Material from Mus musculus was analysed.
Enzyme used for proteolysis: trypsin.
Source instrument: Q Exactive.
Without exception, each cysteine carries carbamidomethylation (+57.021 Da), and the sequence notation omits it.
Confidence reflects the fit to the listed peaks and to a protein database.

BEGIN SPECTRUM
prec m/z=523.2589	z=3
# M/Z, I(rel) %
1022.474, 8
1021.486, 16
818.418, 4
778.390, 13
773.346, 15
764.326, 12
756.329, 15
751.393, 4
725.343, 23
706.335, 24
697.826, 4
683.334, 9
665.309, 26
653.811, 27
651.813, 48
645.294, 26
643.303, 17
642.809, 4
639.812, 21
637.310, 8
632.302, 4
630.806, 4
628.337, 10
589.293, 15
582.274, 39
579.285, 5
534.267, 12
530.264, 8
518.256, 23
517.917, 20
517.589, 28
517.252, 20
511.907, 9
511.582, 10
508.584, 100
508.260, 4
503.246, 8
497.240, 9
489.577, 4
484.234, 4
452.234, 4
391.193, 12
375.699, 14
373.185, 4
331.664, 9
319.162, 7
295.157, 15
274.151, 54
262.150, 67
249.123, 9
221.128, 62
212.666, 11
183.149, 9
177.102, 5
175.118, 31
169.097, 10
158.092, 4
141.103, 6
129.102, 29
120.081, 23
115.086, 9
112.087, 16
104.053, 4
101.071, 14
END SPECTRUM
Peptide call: TFREMLQDRESR
Reliability: firm
Modifications: none | Calculated monoisotopic mass: 1566.7573 Da | Error: -1.5 ppm | Bonds covered: 11 of 11 | Source protein: LIM domain only 7 (Lmo7, A0AAQ4VMW3) | Location: 728-739 | Organism: Mus musculus
Matched peaks: [(101.071, "Imm-Q"), (104.053, "Imm-M"), (112.087, "Imm-R-NH3"), (120.081, "Imm-F"), (158.092, "y1-NH3"), (175.118, "y1"), (221.128, "a2"), (249.123, "b2"), (262.150, "y2"), (274.151, "y4++"), (331.664, "y5++"), (373.185, "y3-H2O"), (391.193, "y3"), (452.234, "y7++"), (489.577, "y11+++"), (517.252, "precursor-H2O+++"), (517.589, "precursor-H2O+++ isotope"), (530.264, "y4-NH3"), (534.267, "b4"), (582.274, "y9++"), (589.293, "b9++"), (637.310, "a5"), (645.294, "y5-NH3"), (651.813, "y10-NH3++"), (653.811, "b10++"), (665.309, "b5"), (725.343, "y11-NH3++"), (773.346, "y6-NH3"), (778.390, "b6")]